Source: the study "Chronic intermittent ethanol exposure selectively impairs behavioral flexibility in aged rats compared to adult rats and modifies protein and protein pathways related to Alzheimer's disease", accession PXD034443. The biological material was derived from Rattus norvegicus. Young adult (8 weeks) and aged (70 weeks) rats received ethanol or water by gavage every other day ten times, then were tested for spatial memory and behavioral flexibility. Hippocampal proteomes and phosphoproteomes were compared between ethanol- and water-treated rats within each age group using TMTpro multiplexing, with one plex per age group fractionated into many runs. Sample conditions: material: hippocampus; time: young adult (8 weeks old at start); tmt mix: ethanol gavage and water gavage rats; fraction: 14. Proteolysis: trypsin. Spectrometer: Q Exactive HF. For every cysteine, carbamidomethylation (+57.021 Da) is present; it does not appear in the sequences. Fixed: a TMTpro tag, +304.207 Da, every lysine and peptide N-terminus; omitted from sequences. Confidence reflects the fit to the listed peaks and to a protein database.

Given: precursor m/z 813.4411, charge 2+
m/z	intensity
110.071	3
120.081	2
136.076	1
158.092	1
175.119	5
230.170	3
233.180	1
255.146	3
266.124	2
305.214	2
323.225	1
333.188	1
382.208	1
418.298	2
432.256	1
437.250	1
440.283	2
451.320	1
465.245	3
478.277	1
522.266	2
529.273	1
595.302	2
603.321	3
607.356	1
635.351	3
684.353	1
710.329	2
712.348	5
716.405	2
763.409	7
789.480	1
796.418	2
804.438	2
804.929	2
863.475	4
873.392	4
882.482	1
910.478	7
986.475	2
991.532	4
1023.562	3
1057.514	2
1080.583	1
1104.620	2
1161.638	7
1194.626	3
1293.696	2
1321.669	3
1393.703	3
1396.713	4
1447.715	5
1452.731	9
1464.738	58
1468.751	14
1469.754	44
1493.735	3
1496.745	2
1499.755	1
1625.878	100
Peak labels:
mz,ion
1625.878,parent
763.409,b4
910.478,b5
1161.638,y11
175.119,y1
863.475,y8
991.532,y9
635.351,b3
603.321,y6
465.245,b1
1194.626,b8
1023.562,b6
716.405,y7
120.081,imm(F)
305.214,whole tag
1293.696,b9
522.266,b2
804.929,parent-NH3 2+
804.438,parent-H2O 2+
1104.620,y10
607.356,a3
1080.583,b7
882.482,a5
158.092,y1-NH3
437.250,a1
333.188,y3
529.273,y5-NH3
432.256,y4
Best candidate: CGLQFLGNVASR
Est. probability: 0.99
Could also be: none
PTMs: only the fixed ones
Molecular formula: C64[13C]7H117N19[15N]2O20S
Theoretical neutral mass: 1624.8680 Da
Protein's organism: Rattus norvegicus